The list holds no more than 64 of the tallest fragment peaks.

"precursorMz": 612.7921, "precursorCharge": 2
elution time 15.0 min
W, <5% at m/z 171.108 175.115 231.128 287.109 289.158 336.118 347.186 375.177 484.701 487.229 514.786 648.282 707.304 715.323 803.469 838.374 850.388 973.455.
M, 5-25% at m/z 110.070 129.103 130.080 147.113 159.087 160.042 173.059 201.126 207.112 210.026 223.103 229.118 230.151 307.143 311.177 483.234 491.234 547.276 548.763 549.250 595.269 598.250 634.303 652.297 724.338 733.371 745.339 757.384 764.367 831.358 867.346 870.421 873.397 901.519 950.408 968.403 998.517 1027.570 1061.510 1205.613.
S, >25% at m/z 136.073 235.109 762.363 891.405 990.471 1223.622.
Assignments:
891.405: y8
235.109: b2
990.471: y9
762.363: y7
634.303: y6
873.397: y8-H2O
1061.510: y10
207.112: a2
129.103: y1-H2O
147.113: y1
745.339: y7-NH3
547.276: y5
229.118: internal-VE
487.229: y9-NH3++
973.455: y9-NH3
Best match: YAVEQSAEAEK [0.99]
Monoisotopic mass: 1223.5670 Da | Mass error: +2.2 ppm | Intensity explained: 41% | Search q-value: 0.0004 | Order not shown by the fragments: A7-E10

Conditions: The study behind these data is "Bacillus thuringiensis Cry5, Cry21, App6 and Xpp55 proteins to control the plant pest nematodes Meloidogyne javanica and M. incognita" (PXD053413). Biological source: Bacillus thuringiensis. Peptides were generated by digestion with trypsin. Note that the instrument was TripleTOF 6600.